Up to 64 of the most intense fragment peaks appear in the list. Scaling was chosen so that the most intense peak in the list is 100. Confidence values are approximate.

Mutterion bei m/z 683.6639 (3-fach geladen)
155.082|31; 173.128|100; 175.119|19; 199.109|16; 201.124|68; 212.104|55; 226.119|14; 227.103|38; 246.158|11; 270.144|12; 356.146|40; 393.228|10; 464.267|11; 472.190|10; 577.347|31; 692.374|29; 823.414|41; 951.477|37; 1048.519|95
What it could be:
1) TVSFPNPEEPGAMDLAFAR | very high
Mods: none
Chemical formula: C91H137N23O29S
Monoisotopic mass: 2047.9673 Da
Precursor error: +1.2 ppm
Intensity explained: 100%
Bonds covered: 10 of 18
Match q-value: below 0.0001
Precursor neutral mass: 2047.970 Da
Fragment ions:
m/z 175.12: y1
m/z 246.16: y2
m/z 393.23: y3
m/z 464.27: y4
m/z 577.35: y5
m/z 692.37: y6
m/z 823.41: y7
m/z 951.48: y9
m/z 1048.52: y10
m/z 201.12: b2
m/z 270.14: b3-H2O
m/z 173.13: a2
m/z 155.08: internal PG
m/z 199.11: internal PE-CO
m/z 212.10: internal PN
m/z 226.12: internal PGA
m/z 227.10: internal PE
m/z 356.15: internal PEE
m/z 472.19: internal PGAMD

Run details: Sample species: Microbacterium sp. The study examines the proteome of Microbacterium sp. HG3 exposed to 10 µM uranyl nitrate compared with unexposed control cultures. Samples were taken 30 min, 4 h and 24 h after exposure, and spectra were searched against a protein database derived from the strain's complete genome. Experimental condition: strain: HG3. The protease here was trypsin. Which instrument? Q Exactive HF.